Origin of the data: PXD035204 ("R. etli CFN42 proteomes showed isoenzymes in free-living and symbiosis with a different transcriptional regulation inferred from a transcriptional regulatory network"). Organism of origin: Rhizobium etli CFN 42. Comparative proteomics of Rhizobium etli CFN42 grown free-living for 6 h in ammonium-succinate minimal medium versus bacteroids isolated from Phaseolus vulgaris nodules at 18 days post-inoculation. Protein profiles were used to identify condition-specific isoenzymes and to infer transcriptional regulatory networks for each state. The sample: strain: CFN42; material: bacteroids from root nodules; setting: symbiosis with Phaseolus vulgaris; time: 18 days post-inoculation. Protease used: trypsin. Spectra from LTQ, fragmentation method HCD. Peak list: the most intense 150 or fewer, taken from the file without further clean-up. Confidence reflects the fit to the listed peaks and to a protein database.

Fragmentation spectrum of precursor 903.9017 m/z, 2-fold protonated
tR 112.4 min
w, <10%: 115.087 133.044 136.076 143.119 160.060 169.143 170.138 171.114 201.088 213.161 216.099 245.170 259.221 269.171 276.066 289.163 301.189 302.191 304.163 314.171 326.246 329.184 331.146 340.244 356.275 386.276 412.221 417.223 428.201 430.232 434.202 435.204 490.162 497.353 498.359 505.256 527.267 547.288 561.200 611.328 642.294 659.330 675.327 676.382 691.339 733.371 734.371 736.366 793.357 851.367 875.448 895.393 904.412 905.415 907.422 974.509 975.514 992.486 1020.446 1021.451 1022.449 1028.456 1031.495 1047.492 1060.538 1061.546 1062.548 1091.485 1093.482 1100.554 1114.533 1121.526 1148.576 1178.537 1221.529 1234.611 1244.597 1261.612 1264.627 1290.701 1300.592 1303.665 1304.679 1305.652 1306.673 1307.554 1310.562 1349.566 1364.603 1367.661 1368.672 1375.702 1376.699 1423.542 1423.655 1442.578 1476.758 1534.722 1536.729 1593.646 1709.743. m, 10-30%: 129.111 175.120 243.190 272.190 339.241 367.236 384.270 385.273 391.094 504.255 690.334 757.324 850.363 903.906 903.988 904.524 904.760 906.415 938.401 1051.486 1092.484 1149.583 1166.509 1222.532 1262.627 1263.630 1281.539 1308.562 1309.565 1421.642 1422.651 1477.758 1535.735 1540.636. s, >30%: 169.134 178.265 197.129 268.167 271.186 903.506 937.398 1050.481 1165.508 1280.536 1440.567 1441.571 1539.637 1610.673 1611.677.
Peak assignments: 133.044 is imm. C(cam), 143.119 is VA-CO internal, 169.134 is a2, 170.138 is a2 iso1, 171.114 is VA internal, 175.120 is y1, 197.129 is b2, 216.099 is SQ internal, 268.167 is b3, 269.171 is b3 iso1, 276.066 is C[Carbamidomethyl]D internal, 289.163 is y2, 331.146 is AVC[Carbamidomethyl] internal, 339.241 is a4, 340.244 is a4 iso1, 367.236 is b4, 391.094 is C[Carbamidomethyl]DD internal, 417.223 is y3, 490.162 is VC[Carbamidomethyl]DD internal, 504.255 is y4, 505.256 is y4 iso1, 527.267 is b5, 642.294 is b6, 690.334 is y5, 691.339 is y5 iso1, 757.324 is b7, 850.363 is y6, 851.367 is y6 iso1, 895.393 is prec-NH3++, 903.906 is prec++, 904.412 is prec++ iso1, 937.398 is y7, 938.401 is y7 iso1, 1050.481 is y8, 1051.486 is y8 iso1, 1165.508 is y9, 1166.509 is y9 iso1, 1280.536 is y10, 1281.539 is y10 iso1, 1423.542 is y11-NH3, 1440.567 is y11, 1441.571 is y11 iso1, 1442.578 is y11 iso2, 1539.637 is y12, 1540.636 is y12 iso1, 1593.646 is y13-NH3, 1610.673 is y13, 1611.677 is y13 iso1, 1709.743 is y14
Best match: PVAVC[Carbamidomethyl]DDISC[Carbamidomethyl]WSQNR - confident
Modifications: carbamidomethylation on C5 and carbamidomethylation on C10 | Theoretical neutral mass: 1805.7825 Da | Intensity explained: 54% | Cleavages seen: 14 of 14 | Protein: Peptidoglycan-associated lipoprotein (omp2, Q2K4L9) | Stretches of unproven order: none